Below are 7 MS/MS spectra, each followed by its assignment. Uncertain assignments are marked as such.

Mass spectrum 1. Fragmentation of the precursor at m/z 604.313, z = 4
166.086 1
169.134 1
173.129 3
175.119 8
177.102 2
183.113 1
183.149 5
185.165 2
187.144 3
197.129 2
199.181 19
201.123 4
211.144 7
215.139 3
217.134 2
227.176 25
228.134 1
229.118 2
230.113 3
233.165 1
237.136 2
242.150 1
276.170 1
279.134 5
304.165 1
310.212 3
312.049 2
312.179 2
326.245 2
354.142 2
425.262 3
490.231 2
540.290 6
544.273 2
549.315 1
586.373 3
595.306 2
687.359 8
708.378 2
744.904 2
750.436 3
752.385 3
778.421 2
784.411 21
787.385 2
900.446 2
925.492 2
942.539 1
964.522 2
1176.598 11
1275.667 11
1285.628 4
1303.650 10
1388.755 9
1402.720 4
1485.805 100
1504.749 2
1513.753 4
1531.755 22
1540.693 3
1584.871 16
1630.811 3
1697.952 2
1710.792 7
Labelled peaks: y1 +R 175.119 | y2 +H 312.179 | y3 +L 425.262 | y4 +D 540.290 | y5 +F 687.359 | y6 +P 784.411 | b12 1303.650 | b13 +V 1402.720 | b14 +E 1531.755 | b12-18 1285.628 | b14-18 1513.753 | internal-LVP 310.212
Rank 1: EALEALVPVTIEVEVPFDLHR plus a calcium ion in place of two protons (+37.947 Da), site not determined
Certainty: 40%

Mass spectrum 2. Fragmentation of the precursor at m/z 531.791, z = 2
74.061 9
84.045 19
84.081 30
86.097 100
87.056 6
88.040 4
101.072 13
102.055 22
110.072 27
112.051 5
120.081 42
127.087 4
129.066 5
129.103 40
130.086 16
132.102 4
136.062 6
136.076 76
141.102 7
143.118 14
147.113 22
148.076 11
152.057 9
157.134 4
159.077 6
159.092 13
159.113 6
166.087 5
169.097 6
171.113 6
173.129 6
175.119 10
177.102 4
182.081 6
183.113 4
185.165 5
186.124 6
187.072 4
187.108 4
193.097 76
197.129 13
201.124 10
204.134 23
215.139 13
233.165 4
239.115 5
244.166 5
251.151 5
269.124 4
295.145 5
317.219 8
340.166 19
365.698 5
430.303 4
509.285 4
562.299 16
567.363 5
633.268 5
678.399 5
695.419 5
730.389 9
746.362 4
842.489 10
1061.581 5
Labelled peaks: y1 +K 147.113 | y2 +G 204.134 | y3 +L 317.219 | y4 +L 430.303 | y5 +H 567.363 | y6 +Q 695.419 | y7 +F 842.489 | b5 746.362 | y1-18 129.103 | y1-17 130.086 | y2-18 186.124 | y2-17 187.108 | y6-17 678.399 | a1 193.097 | a2 340.166 | internal-LG-28 143.118 | internal-LG 171.113 | internal-HL 251.151 | imm. Q-17 84.045 | imm. K-17 84.081 | imm. L/I 86.097 | imm. Q 101.072 | imm. H 110.072 | imm. F 120.081 | imm. Y 136.076
Rank 1: (cam)-YFQHLLGK
Certainty: 90%
Modifications: carbamidomethylation on the N-terminus

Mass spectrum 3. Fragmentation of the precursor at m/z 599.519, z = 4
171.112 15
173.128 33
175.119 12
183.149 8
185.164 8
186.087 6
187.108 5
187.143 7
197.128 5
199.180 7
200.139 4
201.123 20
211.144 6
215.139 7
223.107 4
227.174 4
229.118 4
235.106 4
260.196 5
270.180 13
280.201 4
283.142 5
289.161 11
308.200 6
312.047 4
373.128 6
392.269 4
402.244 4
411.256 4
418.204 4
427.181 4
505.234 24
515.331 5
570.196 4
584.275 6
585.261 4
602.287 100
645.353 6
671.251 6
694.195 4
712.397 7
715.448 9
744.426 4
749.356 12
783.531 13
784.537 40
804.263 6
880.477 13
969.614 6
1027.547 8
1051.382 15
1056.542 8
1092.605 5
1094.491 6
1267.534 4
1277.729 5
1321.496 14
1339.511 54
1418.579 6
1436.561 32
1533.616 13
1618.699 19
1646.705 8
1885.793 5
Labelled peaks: y1 +R 175.119 | y2 +N 289.161 | y3 +E 418.204 | y4 +S 505.234 | y5 +P 602.287 | y6 +F 749.356 | y9 +PPL 1056.542 | b2 +TV 201.123 | b11 1339.511 | b12 +P 1436.561 | b13 +P 1533.616 | b14 +L 1646.705 | y5-18 584.275 | y5-17 585.261 | b11-18 1321.496 | a2 173.128 | a14 1618.699 | internal-PL-28 183.149 | internal-PL 211.144
Rank 1: TVYFDFQVGEDPPLFPSENR, carrying a calcium ion in place of two protons (+37.947 Da) at an undetermined site
Certainty: 90%

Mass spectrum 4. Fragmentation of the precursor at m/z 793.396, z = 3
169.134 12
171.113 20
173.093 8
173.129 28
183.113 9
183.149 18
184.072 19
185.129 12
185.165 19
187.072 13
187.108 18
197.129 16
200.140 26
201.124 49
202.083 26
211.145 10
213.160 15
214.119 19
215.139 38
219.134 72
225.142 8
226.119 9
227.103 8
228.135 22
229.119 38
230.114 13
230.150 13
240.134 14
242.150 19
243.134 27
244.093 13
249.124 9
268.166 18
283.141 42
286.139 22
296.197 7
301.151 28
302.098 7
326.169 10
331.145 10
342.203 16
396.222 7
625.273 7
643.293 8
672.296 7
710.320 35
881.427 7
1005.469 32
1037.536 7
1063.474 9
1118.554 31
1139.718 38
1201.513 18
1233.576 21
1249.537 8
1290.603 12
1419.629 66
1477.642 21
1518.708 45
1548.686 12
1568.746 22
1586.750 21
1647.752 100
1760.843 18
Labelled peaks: y2 +VT 219.134 | b2 +AV 171.113 | b3 +C(cam) 331.145 | b6 +GFH 672.296 | b9 +LGY 1005.469 | b10 +L 1118.554 | b11 +D 1233.576 | b12 +G 1290.603 | b13 +E 1419.629 | b13^2+ 710.320 | b14 +V 1518.708 | b15 +E 1647.752 | b16 +L 1760.843 | y2-18 201.124 | internal-VNS-18 283.141 | internal-LDG 286.139 | internal-VNS 301.151 | internal-DGE 302.098 | internal-VEL 342.203
Rank 1: AVC(cam)GFHLGYLDGEVELVNSVVT
Certainty: 99%
Modifications: carbamidomethylation on C3

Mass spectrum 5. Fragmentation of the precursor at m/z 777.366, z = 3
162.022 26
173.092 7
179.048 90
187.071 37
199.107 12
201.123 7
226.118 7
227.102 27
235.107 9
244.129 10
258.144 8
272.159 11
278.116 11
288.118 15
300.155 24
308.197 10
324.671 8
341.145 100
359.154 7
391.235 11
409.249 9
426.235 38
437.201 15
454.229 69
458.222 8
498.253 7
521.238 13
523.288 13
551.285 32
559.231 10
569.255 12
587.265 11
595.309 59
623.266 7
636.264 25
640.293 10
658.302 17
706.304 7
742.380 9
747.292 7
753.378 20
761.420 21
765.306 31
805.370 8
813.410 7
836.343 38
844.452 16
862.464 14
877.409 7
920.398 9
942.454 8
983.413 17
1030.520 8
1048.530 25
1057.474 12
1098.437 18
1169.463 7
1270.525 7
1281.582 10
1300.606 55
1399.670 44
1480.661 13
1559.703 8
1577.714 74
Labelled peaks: y1 +C(cam) 179.048 | y2 +V 278.116 | y4 +KD 521.238 | y5 +D 636.264 | y6 +E 765.306 | y7 +A 836.343 | y8 +F 983.413 | y9 +D 1098.437 | y11 +TA 1270.525 | y13 +PL 1480.661 | y14 +P 1577.714 | b2 +DA 187.071 | b3 +I 300.155 | b6 +PEN 640.293 | b7 +L 753.378 | y6-18 747.292 | y14-18 1559.703 | b6-17 623.266 | a3 272.159 | internal-TAD 288.118 | internal-LPP 308.197 | internal-PEN 341.145 | internal-DKD 359.154 | internal-IPEN 454.229 | internal-DKDV 458.222 | internal-PLTAD 498.253 | internal-PENLP 551.285 | internal-PPLTAD 595.309
Rank 1: DAIPENLPPLTADFAEDKDVC(cam)
Certainty: 99%
Modifications: carbamidomethylation on C21

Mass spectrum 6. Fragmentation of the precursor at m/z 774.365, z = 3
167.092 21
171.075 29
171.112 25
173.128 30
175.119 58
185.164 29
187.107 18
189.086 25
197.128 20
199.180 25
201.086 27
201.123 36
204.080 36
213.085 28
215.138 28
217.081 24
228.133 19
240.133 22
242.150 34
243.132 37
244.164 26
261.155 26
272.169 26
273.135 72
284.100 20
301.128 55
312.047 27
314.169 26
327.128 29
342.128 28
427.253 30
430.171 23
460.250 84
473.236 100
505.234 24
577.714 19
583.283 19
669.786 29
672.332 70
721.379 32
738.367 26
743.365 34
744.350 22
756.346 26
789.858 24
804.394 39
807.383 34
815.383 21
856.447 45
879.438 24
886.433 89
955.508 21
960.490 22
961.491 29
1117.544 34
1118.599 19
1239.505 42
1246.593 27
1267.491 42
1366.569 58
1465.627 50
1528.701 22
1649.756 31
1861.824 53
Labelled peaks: y1 +R 175.119 | y2 +P 272.169 | y4 +TS 460.250 | y6 +PD 672.332 | y7 +A 743.365 | y8 +I 856.447 | y9 +V 955.508 | y17^2+ 879.438 | y21^2+ 1117.544 | b11^2+ 577.714 | b12 +L 1267.491 | b13 +V 1366.569 | b14 +V 1465.627 | b15^2+ +I 789.858 | b16 +A 1649.756 | b18 +PD 1861.824 | a12 1239.505
Rank 1: SGYQQAASEHGLVVIAPDTSPR with a calcium ion in place of two protons (+37.947 Da) (unlocalised)
Certainty: 90%

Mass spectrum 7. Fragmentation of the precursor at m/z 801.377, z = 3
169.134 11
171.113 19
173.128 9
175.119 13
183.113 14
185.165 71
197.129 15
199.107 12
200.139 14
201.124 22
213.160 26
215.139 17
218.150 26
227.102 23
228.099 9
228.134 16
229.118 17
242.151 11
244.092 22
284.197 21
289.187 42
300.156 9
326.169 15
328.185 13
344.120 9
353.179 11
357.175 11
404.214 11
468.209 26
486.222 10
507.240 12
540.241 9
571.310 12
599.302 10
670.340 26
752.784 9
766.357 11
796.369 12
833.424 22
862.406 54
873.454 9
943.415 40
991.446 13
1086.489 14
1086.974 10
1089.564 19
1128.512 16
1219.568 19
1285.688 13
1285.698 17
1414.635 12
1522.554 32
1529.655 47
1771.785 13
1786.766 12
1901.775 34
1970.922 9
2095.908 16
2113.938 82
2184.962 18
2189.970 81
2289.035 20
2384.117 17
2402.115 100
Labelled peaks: y2 +AK 218.150 | y3 +A 289.187 | y4 +D 404.214 | y19 2189.970 | y20 +V 2289.035 | b2 +LV 213.160 | b3 +D 328.185 | b12 1414.635 | b13 +D 1529.655 | b15 +IE 1771.785 | b16^2+ +N 943.415 | b18 +LD 2113.938 | b19 +A 2184.962 | b20^2+ +A 1128.512 | y2-18 200.139 | y2-17 201.124 | y19-18^2+ 1086.489 | y19-17^2+ 1086.974 | b17-17^2+ 991.446 | b18-18 2095.908 | a2 185.165 | prec 2402.115 | internal-LN 228.134 | internal-DI 229.118 | internal-QL 242.151 | internal-DQ 244.092 | internal-LDA 300.156 | internal-IEN 357.175
Rank 1: LVDDQQLHLNAEDIENLDAAK plus a calcium ion in place of two protons (+37.947 Da), site not determined
Certainty: 90%

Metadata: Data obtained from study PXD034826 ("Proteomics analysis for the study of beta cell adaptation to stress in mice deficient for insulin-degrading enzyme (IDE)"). Biological source: Mus musculus. The study asks how deficiency of insulin-degrading enzyme (IDE) affects protein homeostasis and the unfolded protein response in pancreatic beta cells. Islets from three IDE knockout and three wild-type non-obese diabetic (NOD) mice were compared by label-free proteomics, each sample injected three times. The digestion used trypsin. The measurements were made on timsTOF. These are deconvoluted peaks, so an ion of higher charge, the precursor included, can appear at its 1+ m/z.